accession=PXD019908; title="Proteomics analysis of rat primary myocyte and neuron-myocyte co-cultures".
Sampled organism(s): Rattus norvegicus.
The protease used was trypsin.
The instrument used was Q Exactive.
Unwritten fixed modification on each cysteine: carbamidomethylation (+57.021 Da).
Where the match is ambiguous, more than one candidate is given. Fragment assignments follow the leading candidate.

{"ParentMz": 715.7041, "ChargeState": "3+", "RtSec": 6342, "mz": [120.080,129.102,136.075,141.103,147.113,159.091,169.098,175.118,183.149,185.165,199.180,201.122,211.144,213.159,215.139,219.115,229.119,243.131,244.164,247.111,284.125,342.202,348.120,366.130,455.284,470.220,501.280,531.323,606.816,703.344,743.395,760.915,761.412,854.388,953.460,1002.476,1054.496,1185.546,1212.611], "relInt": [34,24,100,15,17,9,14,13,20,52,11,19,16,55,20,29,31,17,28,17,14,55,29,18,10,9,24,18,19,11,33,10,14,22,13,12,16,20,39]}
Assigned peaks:
- imm Y, 136.08
- internal-IEV, 342.20
- y11, 1212.61
- y6, 743.40
- b3-H2O, 348.12
- y1-H2O, 129.10
- y11^2+, 606.82
- b3, 366.13
- y4, 531.32
- y1, 147.11
- y14-NH3^2+ isotope, 761.41
- y9, 1002.48
- y14-NH3^2+, 760.92
- internal-IEVL, 455.28
- internal-PLGSD, 470.22
Suggested sequence: DSYIEVLLPLGSDPDLRDK, probability 0.90
PTMs: none | Elemental formula: C95H153N23O33 | Calculated monoisotopic mass: 2144.1001 Da | Error: -4.5 ppm | Explained intensity: 44% | Bond coverage: 6 of 18 | Protein match: Acyl-CoA thioesterase 9 (Acot9, F7ETS0) | Precursor neutral mass: 2144.090 Da | Order taken from the database: D1-Y3, I4-L8, P9-L10, G11-D13, P14-D15, L16-D18